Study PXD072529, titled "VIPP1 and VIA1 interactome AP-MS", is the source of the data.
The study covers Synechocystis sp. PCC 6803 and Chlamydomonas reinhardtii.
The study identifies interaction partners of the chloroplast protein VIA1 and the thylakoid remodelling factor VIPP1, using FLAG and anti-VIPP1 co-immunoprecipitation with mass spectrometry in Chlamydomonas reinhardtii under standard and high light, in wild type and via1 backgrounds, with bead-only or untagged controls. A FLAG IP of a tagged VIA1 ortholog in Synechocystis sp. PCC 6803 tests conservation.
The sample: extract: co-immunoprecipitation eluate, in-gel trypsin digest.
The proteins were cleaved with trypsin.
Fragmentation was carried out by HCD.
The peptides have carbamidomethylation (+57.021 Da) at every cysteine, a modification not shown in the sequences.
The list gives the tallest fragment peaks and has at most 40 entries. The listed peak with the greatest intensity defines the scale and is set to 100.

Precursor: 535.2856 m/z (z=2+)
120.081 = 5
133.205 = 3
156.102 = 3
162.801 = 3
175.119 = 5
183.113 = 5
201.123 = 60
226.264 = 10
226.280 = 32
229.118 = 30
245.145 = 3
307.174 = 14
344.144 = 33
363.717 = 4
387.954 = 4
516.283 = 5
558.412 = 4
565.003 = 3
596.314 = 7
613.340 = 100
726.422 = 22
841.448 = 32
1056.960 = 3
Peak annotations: 175.119: y1; 516.283: y4; 613.340: y5; 307.174: y5²⁺; 726.422: y6; 363.717: y6²⁺; 841.448: y7; 229.118: b2; 344.144: b3; 596.314: y5-NH3; 201.123: a2
Proposed peptide: DLDLPQNVR [99%]
Modifications: none
Error: +0.3 ppm
Share of listed intensity explained: 80%
Bond coverage: 5 of 8
From protein: Oxygen-evolving enhancer protein 3, chloroplastic (PSBQ, P12852)